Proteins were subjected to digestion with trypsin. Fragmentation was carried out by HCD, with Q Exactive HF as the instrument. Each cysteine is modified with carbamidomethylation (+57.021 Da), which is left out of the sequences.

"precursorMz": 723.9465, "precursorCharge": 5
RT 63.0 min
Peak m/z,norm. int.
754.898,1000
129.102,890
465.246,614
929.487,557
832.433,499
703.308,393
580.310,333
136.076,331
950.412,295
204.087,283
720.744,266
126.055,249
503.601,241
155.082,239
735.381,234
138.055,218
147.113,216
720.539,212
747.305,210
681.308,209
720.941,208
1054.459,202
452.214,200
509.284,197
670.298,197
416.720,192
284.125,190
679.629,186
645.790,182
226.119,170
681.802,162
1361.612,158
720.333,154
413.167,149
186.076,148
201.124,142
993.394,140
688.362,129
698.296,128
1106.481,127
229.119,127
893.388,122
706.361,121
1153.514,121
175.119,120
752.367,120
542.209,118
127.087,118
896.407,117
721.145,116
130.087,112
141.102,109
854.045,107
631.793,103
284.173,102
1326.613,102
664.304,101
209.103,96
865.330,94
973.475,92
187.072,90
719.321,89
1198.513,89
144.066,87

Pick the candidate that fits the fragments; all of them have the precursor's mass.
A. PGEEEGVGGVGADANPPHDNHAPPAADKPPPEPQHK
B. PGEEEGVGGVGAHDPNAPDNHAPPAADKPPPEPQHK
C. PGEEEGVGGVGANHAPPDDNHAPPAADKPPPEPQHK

C, which is PGEEEGVGGVGANHAPPDDNHAPPAADKPPPEPQHK. Number of matched b and y ions: 23 for A, 23 for B and 27 for C.

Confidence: 0.99
Annotated peaks:
a2+ 127.087
y1-H2O+ 129.102
y1-NH3+ 130.087
y1+ 147.113
b2+ 155.082
int. GE 187.072
int. HA 209.103
int. PQ 226.119
b3+ 284.125
y2+ 284.173
b4+ 413.167
y7++ 416.720
int. PEPQ 452.214
y8++ 465.246
y14+++ 503.601
y4+ 509.284
b5+ 542.209
int. PPAADK 580.310
b14++ 645.790
b21+++ 679.629
b15++ 681.308
b7+ 698.296
b22+++ 703.308
parent-NH3^5 720.539
parent-NH3^5 M+1 720.744
parent-NH3^5 M+2 720.941
parent-NH3^5 M+3 721.145
y6+ 735.381
y21+++ 752.367
y14++ 754.898
y7+ 832.433
b19++ 893.388
b28+++ 896.407
y8+ 929.487
b20++ 950.412
y18++ 973.475
b22++ 1054.459
b13+ 1153.514
b15+ 1361.612